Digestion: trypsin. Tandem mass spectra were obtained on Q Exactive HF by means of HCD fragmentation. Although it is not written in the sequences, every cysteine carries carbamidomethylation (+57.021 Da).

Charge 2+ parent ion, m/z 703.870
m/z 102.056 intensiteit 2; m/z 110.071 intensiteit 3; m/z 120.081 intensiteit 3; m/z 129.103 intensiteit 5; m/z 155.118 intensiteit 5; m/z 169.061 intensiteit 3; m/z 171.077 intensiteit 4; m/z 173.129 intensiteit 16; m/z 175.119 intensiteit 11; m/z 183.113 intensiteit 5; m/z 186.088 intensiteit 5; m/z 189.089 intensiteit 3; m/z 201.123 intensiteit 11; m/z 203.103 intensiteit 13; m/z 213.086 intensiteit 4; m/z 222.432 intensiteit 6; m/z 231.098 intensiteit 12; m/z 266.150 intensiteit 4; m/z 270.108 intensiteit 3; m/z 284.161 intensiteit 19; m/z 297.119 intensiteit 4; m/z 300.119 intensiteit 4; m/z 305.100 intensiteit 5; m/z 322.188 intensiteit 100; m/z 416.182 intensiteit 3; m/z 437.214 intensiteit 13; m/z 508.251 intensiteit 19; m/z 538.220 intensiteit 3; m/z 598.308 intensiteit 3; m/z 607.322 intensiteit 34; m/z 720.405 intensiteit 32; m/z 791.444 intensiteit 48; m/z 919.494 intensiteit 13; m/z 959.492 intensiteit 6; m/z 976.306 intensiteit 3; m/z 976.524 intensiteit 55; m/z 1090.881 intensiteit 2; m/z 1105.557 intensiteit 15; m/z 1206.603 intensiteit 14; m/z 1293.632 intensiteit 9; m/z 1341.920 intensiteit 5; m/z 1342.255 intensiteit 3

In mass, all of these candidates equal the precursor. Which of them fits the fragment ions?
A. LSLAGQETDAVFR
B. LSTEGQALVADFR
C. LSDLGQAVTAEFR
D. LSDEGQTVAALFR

B - LSTEGQALVADFR.

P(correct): 99%
Peak assignments:
mz,ion
175.119,y1
322.188,y2
437.214,y3
508.251,y4
607.322,y5
720.405,y6
791.444,y7
919.494,y8
976.524,y9
1105.557,y10
1206.603,y11
1293.632,y12
201.123,b2
959.492,y9-NH3
183.113,b2-H2O
284.161,b3-H2O
173.129,a2
186.088,int(GQ)
203.103,int(TE-CO)
213.086,int(TE-H2O)
231.098,int(TE)
102.056,immonium E
120.081,immonium F